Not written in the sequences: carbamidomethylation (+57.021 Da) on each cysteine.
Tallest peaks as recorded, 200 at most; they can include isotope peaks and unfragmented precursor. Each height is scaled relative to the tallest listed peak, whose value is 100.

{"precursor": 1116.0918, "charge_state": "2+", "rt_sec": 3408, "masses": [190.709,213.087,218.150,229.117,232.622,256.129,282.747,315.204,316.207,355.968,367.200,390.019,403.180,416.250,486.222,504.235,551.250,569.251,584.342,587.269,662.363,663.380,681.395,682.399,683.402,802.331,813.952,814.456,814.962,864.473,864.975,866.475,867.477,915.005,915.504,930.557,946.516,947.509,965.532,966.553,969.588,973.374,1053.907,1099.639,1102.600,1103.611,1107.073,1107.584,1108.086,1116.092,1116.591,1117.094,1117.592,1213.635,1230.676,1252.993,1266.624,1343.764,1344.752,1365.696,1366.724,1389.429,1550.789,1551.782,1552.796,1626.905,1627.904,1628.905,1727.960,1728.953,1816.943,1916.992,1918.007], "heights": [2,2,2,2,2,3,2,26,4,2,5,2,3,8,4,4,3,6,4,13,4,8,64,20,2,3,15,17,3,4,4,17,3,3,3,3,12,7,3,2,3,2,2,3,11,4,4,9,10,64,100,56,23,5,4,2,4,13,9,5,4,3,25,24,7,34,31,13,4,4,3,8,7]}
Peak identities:
ion	m/z
y2 +AK	218.150
y3 +P	315.204
y4 +T	416.250
y6 +PA	584.342
y7 +P	681.395
y9 +GQ	866.475
y10 +V	965.532
y11 +H	1102.600
y12 +Q	1230.676
y13 +I	1343.764
y16 +PSV	1626.905
y16(2+)	813.952
y17 +T	1727.960
y17(2+)	864.473
y18(2+) +T	915.005
b4	403.180
b5 +T	504.235
b12	1266.624
b13 +V	1365.696
b15 +GQ	1550.789
b19	1916.992
y7-H2O	663.380
y12-NH3	1213.635
b3-H2O	256.129
b5-H2O	486.222
b6-H2O	587.269
parent-H2O(2+)	1107.073
parent-NH3(2+)	1107.584
parent(2+)	1116.092
VE internal	229.117
PPAT internal	367.200
PSVIQH internal	662.363
y3+i	316.207
y7+i	682.399
y7+2i	683.402
y16(2+)+i	814.456
y16(2+)+2i	814.962
y17(2+)+i	864.975
y9+i	867.477
y18(2+)+i	915.504
y11+i	1103.611
parent-NH3(2+)+i	1108.086
parent(2+)+i	1116.591
parent(2+)+2i	1117.094
parent(2+)+3i	1117.592
b15+i	1551.782
b15+2i	1552.796
y16+i	1627.904
y16+2i	1628.905
y17+i	1728.953
b19+i	1918.007
Peptide: SSVETTPSVIQHVGQPPATPAK, 99%
Modifications: none | Calculated mass: 2230.1594 Da | Precursor error: +4.3 ppm | Intensity explained: 90% | Bonds covered: 13 of 21 | Stretches of unproven order: S1-E4, P7-V9, G14-Q15, P17-A18, A21-K22

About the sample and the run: Origin (species): Homo sapiens. Sample details: treatment: SP1 motif DNA; method: label-free; reduction/alkylation: TCEP and MMTS. Digestion enzyme: trypsin. The spectra were recorded with HCD fragmentation.